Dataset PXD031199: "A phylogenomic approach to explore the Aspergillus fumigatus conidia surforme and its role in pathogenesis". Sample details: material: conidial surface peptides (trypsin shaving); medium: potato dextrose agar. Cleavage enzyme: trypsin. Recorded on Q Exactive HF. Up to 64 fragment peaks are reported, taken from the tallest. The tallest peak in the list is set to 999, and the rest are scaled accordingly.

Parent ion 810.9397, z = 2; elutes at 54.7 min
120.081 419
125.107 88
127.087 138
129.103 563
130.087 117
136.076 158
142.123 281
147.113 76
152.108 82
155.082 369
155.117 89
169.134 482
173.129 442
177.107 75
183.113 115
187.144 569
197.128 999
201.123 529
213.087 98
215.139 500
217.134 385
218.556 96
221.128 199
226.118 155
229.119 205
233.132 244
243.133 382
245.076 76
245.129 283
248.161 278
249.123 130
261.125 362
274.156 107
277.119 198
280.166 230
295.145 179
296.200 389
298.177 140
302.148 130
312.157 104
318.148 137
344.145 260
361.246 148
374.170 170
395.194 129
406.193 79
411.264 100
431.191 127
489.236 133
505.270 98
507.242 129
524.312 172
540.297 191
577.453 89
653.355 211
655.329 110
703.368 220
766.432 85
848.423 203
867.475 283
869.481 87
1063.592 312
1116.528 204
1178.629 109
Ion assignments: 147.11 is y1 +K; 248.16 is y2 +T; 361.25 is y3 +I; 524.31 is y4 +Y; 653.36 is y5 +E; 766.43 is y6 +I; 867.48 is y7 +T; 1063.59 is y9 +PV; 1178.63 is y10 +D; 215.14 is b2 +LT; 655.33 is b6; 129.10 is y1-H2O; 130.09 is y1-NH3; 197.13 is b2-H2O; 296.20 is b3-H2O; 187.14 is a2; 280.17 is internal-PVT-H2O; 298.18 is internal-PVT; 312.16 is internal-DPV; 344.15 is internal-VED; 507.24 is internal-TIEY; 703.37 is internal-PVTIEY; 136.08 is immonium Y
Likeliest peptide: LTVEDPVTIEYITK (confidence 0.99)
Modified residues: none; Monoisotopic mass: 1619.8658 Da; Mass error: -0.6 ppm; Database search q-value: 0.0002; Order taken from the database: L1-T2, V3-E4